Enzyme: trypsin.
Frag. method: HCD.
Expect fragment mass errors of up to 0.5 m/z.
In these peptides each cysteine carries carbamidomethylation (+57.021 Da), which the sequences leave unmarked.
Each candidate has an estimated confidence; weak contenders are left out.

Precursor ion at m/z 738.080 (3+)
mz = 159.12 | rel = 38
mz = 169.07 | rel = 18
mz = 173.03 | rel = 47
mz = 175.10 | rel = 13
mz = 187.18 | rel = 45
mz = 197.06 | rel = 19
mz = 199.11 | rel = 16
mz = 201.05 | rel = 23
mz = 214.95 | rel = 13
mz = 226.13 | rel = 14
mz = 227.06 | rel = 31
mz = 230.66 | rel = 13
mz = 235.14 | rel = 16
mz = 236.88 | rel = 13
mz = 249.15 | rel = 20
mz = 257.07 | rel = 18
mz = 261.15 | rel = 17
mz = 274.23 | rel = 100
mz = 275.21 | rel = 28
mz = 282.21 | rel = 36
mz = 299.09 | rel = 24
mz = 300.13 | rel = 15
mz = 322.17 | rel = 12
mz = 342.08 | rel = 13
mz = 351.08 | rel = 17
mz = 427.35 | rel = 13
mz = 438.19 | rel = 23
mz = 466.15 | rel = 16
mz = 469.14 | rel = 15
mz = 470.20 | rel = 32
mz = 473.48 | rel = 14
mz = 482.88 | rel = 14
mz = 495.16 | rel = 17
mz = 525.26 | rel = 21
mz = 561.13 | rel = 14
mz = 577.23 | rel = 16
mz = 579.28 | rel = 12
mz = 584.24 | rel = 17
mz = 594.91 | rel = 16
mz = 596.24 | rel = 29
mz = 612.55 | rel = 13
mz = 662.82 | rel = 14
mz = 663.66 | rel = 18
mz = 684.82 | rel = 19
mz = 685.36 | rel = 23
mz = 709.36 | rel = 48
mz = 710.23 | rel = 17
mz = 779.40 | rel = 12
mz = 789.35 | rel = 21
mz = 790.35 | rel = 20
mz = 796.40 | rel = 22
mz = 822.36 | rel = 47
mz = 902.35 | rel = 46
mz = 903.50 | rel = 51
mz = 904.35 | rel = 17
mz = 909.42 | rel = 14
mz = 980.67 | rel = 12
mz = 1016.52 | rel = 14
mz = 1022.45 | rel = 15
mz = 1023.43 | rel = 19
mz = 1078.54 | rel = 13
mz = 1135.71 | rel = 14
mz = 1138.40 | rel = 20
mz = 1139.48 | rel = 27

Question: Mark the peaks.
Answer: y2 +NK at 261.15; y4 +SF at 495.16; y6 +DV at 709.36; y7 +L at 822.36; y9 +SI at 1022.45; y10 +L at 1135.71; b2 +SL at 201.05; b4 +PE at 427.35; b8 at 796.40; b9 +L at 909.42; b18++ at 903.50; y5-NH3 at 577.23; b6-H2O at 579.28; b8-NH3 at 779.40; a2 at 173.03; y6 isotope at 710.23

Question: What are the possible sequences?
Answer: SLPELGQALPALSILDVSFNK (confidence 0.99)

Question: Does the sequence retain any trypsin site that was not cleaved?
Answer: None present.

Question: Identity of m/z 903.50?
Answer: m/z 903.50, ion b18++, the first 18 residues (SLPELGQALPALSILDVS), charge 2+.

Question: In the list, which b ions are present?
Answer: b2, b4, b8, b9 and b18.